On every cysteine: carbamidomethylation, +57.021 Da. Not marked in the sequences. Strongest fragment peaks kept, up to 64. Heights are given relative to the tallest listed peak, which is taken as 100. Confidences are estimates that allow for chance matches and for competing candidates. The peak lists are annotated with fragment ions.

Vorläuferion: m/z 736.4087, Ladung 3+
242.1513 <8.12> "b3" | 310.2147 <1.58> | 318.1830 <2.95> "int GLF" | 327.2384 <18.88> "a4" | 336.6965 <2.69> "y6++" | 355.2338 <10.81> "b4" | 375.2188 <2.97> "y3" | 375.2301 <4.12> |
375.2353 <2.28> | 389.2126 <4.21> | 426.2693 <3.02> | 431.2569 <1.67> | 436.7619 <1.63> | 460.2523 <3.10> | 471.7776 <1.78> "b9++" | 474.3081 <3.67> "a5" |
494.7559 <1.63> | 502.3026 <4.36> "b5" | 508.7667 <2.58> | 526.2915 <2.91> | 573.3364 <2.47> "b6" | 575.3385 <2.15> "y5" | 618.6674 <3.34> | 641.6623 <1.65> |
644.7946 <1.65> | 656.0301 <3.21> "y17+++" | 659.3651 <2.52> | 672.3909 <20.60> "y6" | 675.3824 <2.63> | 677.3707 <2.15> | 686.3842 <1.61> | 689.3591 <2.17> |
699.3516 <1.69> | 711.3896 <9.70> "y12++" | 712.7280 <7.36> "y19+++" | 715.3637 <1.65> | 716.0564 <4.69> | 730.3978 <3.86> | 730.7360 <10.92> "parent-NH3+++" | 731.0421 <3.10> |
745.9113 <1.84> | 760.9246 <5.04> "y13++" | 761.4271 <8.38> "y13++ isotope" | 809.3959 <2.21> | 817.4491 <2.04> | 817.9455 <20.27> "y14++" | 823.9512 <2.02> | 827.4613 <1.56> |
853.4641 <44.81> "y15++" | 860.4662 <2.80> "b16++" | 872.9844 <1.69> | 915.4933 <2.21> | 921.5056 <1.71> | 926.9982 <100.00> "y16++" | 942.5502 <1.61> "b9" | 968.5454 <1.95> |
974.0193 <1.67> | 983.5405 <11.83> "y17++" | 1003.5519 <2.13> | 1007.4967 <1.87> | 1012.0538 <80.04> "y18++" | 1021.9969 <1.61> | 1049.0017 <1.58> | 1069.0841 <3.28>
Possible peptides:
1. ALGLFANVRPTFTFPSLLDK - high
Molecular formula: C105H163N25O27

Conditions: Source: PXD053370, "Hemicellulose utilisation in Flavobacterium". The sample under study is from Flavobacterium sp. F52. Experimental condition: strain: DSM2064 (UW101); material: whole cells; medium: minimal A medium with xyloglucan. The enzyme used for digestion was trypsin. The instrument in this experiment was Orbitrap Fusion.